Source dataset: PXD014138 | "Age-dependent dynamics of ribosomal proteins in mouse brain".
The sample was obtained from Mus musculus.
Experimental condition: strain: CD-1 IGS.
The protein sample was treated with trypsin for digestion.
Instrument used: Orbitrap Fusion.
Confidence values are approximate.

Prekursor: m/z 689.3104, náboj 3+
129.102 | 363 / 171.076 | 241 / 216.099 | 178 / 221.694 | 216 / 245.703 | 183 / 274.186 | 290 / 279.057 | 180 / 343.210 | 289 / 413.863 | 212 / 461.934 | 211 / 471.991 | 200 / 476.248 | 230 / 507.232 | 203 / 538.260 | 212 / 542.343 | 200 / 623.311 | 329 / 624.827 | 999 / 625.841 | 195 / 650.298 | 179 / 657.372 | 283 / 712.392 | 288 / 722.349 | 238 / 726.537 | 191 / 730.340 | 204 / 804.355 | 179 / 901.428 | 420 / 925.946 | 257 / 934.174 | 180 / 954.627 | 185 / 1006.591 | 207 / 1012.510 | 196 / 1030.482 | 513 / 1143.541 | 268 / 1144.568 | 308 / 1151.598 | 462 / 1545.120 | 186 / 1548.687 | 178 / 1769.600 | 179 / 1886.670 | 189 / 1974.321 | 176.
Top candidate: ESSDSTNTTIEDEDAKAPR, probable, 90%
Modifications: none
Molecular formula: C81H132N24O39
Matched intensity: 14%
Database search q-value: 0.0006
Protein match: calcium/calmodulin-dependent protein kinase (Camk2b, Q5SVJ0)
Species: Mus musculus
Precursor neutral mass: 2064.909 Da
Residues the ladder does not order: E1-I10, E11-E13, A15-K16, A17-R19
Fragment ions:
y3	343.21
y5	542.34
y6	657.37
y9	1030.48
y9-NH3^2	507.23